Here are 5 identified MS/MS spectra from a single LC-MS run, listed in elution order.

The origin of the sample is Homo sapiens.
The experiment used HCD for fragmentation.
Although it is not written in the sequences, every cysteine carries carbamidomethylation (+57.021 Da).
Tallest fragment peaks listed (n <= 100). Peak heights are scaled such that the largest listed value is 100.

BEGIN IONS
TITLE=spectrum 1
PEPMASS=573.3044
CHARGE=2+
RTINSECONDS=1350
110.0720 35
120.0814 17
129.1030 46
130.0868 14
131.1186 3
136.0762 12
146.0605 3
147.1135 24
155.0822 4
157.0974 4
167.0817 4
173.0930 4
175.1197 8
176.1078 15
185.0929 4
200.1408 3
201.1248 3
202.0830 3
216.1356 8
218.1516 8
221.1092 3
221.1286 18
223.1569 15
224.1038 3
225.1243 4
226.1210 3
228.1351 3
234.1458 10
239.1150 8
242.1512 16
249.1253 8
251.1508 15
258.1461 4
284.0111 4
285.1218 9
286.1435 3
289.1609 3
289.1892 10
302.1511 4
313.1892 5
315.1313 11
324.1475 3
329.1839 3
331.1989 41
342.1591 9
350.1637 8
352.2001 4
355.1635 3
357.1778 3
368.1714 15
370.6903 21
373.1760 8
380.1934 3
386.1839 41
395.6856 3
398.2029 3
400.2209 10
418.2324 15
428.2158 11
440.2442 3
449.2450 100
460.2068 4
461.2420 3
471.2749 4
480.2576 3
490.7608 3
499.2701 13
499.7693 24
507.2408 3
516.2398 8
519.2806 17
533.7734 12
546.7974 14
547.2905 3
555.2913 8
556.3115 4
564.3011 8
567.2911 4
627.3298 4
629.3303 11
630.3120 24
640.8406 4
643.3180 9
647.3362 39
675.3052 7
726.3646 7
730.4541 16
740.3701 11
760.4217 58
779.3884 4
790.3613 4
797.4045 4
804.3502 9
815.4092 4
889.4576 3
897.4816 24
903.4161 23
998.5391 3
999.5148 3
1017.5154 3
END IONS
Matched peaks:
| m/z | ion |
|---|---|
| 147.1135 | y1 |
| 234.1458 | y2 |
| 331.1989 | y3 |
| 418.2324 | y4 |
| 519.2806 | y5 |
| 647.3362 | y6 |
| 760.4217 | y7 |
| 897.4816 | y8 |
| 449.2450 | y8^2+ |
| 998.5391 | y9 |
| 499.7693 | y9^2+ |
| 249.1253 | b2 |
| 386.1839 | b3 |
| 499.2701 | b4 |
| 627.3298 | b5 |
| 815.4092 | b7 |
| 129.1030 | y1-18 |
| 130.0868 | y1-17 |
| 216.1356 | y2-18 |
| 313.1892 | y3-18 |
| 400.2209 | y4-18 |
| 629.3303 | y6-18 |
| 630.3120 | y6-17 |
| 440.2442 | y8-18^2+ |
| 490.7608 | y9-18^2+ |
| 368.1714 | b3-18 |
| 797.4045 | b7-18 |
| 221.1286 | a2 |
| 471.2749 | a4 |
| 564.3011 | prec-18^2+ |
| 157.0974 | internal SP-28 |
| 167.0817 | internal SP-18 |
| 185.0929 | internal SP |
| 223.1569 | internal HI-28 |
| 239.1150 | internal TH |
| 242.1512 | internal IQ |
| 251.1508 | internal HI |
| 286.1435 | internal TSP |
| 352.2001 | internal THI |
| 373.1760 | internal TSPS |
| 480.2576 | internal THIQ |
| 110.0720 | Imm-H |
| 120.0814 | Imm-F |
Assignment: FTHIQTSPSK (confident, 99%)
Precursor mass error: +5.7 ppm
Bonds covered: 9 of 9
Organism: Homo sapiens

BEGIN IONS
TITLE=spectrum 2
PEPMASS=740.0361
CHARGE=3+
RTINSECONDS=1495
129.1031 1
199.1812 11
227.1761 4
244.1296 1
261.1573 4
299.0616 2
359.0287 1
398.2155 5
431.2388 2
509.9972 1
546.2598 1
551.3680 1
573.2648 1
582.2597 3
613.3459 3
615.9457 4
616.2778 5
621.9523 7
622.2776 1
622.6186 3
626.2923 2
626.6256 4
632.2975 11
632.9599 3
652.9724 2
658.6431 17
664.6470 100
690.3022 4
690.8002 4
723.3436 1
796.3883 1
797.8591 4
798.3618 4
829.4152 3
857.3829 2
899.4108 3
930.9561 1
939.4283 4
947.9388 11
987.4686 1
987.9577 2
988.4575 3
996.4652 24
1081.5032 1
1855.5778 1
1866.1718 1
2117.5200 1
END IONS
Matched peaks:
| m/z | ion |
|---|---|
| 261.1573 | y2 |
| 398.2155 | y3 |
| 613.3459 | y5 |
| 829.4152 | y7 |
| 1081.5032 | y9 |
| 899.4108 | y15^2+ |
| 947.9388 | y16^2+ |
| 632.2975 | y16^3+ |
| 996.4652 | y17^2+ |
| 664.6470 | y17^3+ |
| 227.1761 | b2 |
| 129.1031 | y1-18 |
| 244.1296 | y2-17 |
| 939.4283 | y16-17^2+ |
| 987.4686 | y17-18^2+ |
| 987.9577 | y17-17^2+ |
| 199.1812 | a2 |
| 988.4575 | y17-17^2+ M+1 |
Assignment: LIPPTETNRDHDTDSKHNK (probable, 90%)
Precursor mass error: +4.1 ppm
Bonds covered: 8 of 18
Organism: Homo sapiens

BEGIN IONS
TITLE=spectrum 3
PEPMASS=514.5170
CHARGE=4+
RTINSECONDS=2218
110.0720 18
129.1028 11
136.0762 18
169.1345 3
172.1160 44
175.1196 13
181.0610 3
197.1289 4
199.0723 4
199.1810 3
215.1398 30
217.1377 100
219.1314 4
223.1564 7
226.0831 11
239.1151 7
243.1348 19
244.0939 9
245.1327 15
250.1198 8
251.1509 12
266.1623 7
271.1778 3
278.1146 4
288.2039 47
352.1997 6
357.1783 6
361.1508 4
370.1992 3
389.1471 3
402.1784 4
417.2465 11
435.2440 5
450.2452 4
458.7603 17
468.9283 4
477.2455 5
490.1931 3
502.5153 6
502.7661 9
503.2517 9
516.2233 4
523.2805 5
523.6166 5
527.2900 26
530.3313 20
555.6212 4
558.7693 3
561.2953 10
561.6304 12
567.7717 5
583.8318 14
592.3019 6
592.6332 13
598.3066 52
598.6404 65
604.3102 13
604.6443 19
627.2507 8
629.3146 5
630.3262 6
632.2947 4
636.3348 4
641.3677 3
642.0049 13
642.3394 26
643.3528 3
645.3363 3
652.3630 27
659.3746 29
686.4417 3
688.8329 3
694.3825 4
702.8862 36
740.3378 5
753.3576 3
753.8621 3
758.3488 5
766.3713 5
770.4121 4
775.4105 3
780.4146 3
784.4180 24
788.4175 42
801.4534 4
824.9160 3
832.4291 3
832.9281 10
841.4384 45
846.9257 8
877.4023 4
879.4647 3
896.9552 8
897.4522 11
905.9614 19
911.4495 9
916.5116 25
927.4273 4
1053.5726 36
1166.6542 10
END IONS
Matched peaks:
| m/z | ion |
|---|---|
| 175.1196 | y1 |
| 288.2039 | y2 |
| 417.2465 | y3 |
| 530.3313 | y4 |
| 659.3746 | y5 |
| 788.4175 | y6 |
| 916.5116 | y7 |
| 458.7603 | y7^2+ |
| 1053.5726 | y8 |
| 527.2900 | y8^2+ |
| 1166.6542 | y9 |
| 583.8318 | y9^2+ |
| 652.3630 | y10^2+ |
| 435.2440 | y10^3+ |
| 702.8862 | y11^2+ |
| 468.9283 | y11^3+ |
| 784.4180 | y12^2+ |
| 523.2805 | y12^3+ |
| 841.4384 | y13^2+ |
| 561.2953 | y13^3+ |
| 905.9614 | y14^2+ |
| 604.3102 | y14^3+ |
| 642.0049 | y15^3+ |
| 245.1327 | b2 |
| 271.1778 | y2-17 |
| 641.3677 | y5-18 |
| 770.4121 | y6-18 |
| 450.2452 | y7-17^2+ |
| 643.3528 | y10-18^2+ |
| 775.4105 | y12-18^2+ |
| 832.4291 | y13-18^2+ |
| 832.9281 | y13-17^2+ |
| 896.9552 | y14-18^2+ |
| 897.4522 | y14-17^2+ |
| 217.1377 | a2 |
| 215.1398 | internal LE-28 |
| 223.1564 | internal HI-28 |
| 226.0831 | internal EN-18 |
| 239.1151 | internal TH |
| 243.1348 | internal LE |
| 244.0939 | internal EN |
| 250.1198 | internal NY-28 |
| 251.1509 | internal HI |
| 266.1623 | internal HK |
| 278.1146 | internal NY |
| 352.1997 | internal THI |
| 357.1783 | internal LEN |
| 402.1784 | internal YTH |
| 516.2233 | internal NYTH |
| 110.0720 | Imm-H |
| 136.0762 | Imm-Y |
| 523.6166 | y12^3+ M+1 |
| 561.6304 | y13^3+ M+1 |
| 604.6443 | y14^3+ M+1 |
| 642.3394 | y15^3+ M+1 |
Assignment: MLENYTHIHKEELELR (confident, 99%)
Precursor mass error: +6.5 ppm
Bonds covered: 15 of 15
Organism: Homo sapiens

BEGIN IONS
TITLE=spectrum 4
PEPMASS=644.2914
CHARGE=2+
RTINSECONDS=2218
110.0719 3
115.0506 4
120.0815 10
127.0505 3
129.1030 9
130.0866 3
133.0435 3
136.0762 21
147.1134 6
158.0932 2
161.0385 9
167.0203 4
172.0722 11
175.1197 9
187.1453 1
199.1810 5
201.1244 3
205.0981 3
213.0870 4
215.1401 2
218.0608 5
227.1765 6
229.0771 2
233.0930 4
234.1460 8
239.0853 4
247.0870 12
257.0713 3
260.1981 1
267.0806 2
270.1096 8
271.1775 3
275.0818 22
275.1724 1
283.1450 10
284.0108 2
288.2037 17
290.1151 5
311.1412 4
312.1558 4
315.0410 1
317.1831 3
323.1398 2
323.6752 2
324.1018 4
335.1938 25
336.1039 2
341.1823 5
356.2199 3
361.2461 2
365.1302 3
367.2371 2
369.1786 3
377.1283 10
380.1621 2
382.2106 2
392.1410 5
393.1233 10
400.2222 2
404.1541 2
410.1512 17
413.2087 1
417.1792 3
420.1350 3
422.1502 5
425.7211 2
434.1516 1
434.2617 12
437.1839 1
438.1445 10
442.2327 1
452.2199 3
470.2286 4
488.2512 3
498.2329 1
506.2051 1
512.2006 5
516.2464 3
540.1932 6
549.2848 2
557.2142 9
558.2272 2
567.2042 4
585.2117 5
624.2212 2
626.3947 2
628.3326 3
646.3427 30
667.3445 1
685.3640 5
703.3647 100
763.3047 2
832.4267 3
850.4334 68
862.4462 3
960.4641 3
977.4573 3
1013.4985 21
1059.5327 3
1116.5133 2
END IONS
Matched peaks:
| m/z | ion |
|---|---|
| 147.1134 | y1 |
| 234.1460 | y2 |
| 335.1938 | y3 |
| 434.2617 | y4 |
| 549.2848 | y5 |
| 646.3427 | y6 |
| 323.6752 | y6^2+ |
| 703.3647 | y7 |
| 850.4334 | y8 |
| 425.7211 | y8^2+ |
| 1013.4985 | y9 |
| 115.0506 | b2 |
| 275.0818 | b3 |
| 438.1445 | b4 |
| 585.2117 | b5 |
| 129.1030 | y1-18 |
| 130.0866 | y1-17 |
| 317.1831 | y3-18 |
| 628.3326 | y6-18 |
| 832.4267 | y8-18 |
| 257.0713 | b3-18 |
| 420.1350 | b4-18 |
| 567.2042 | b5-18 |
| 624.2212 | b6-18 |
| 247.0870 | a3 |
| 410.1512 | a4 |
| 201.1244 | internal VT |
| 205.0981 | internal FG |
| 213.0870 | internal PD |
| 218.0608 | internal GC |
| 270.1096 | internal GPD |
| 283.1450 | internal YF-28 |
| 311.1412 | internal YF |
| 312.1558 | internal PDV |
| 324.1018 | internal CY |
| 369.1786 | internal GPDV |
| 417.1792 | internal FGPD |
| 120.0815 | Imm-F |
| 133.0435 | Imm-C(cam) |
| 136.0762 | Imm-Y |
Assignment: GGCYFGPDVTSK (confident, 99%)
Precursor mass error: +6.3 ppm
Bonds covered: 10 of 11
Organism: Homo sapiens

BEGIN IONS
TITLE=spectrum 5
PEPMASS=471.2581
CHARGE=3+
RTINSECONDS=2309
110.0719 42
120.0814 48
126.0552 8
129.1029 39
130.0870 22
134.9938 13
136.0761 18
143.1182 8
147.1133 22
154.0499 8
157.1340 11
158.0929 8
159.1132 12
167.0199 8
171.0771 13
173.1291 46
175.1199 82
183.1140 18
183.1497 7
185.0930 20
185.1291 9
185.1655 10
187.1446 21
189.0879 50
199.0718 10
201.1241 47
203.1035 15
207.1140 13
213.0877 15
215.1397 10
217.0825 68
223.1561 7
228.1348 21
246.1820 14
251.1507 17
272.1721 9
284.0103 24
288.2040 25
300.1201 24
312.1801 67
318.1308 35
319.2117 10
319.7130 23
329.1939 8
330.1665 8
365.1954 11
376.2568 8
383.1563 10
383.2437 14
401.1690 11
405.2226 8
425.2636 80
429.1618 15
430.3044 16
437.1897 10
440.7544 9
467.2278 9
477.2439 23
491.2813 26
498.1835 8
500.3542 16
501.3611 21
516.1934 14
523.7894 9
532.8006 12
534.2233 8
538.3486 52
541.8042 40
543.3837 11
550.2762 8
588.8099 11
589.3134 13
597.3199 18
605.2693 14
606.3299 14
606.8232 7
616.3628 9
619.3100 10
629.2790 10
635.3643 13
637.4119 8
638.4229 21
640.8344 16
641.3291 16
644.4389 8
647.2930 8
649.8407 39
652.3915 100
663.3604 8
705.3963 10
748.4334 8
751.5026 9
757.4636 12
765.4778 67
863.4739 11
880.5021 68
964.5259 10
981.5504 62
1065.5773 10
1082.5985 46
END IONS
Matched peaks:
| m/z | ion |
|---|---|
| 175.1199 | y1 |
| 312.1801 | y2 |
| 425.2636 | y3 |
| 538.3486 | y4 |
| 652.3915 | y5 |
| 765.4778 | y6 |
| 383.2437 | y6^2+ |
| 880.5021 | y7 |
| 440.7544 | y7^2+ |
| 981.5504 | y8 |
| 491.2813 | y8^2+ |
| 1082.5985 | y9 |
| 541.8042 | y9^2+ |
| 606.3299 | y10^2+ |
| 649.8407 | y11^2+ |
| 201.1241 | b2 |
| 330.1665 | b3 |
| 647.2930 | b6 |
| 158.0929 | y1-17 |
| 635.3643 | y5-17 |
| 863.4739 | y7-17 |
| 964.5259 | y8-17 |
| 1065.5773 | y9-17 |
| 532.8006 | y9-18^2+ |
| 597.3199 | y10-18^2+ |
| 640.8344 | y11-18^2+ |
| 641.3291 | y11-17^2+ |
| 183.1140 | b2-18 |
| 629.2790 | b6-18 |
| 173.1291 | a2 |
| 185.0930 | internal TT-18 |
| 189.0879 | internal SE-28 |
| 199.0718 | internal SE-18 |
| 203.1035 | internal TT |
| 217.0825 | internal SE |
| 223.1561 | internal LH-28 |
| 228.1348 | internal LN |
| 251.1507 | internal LH |
| 300.1201 | internal SET-18 |
| 318.1308 | internal SET |
| 110.0719 | Imm-H |
Assignment: ISETTDLNLLHR (confident, 99%)
Precursor mass error: +4.1 ppm
Bonds covered: 11 of 11
Organism: Homo sapiens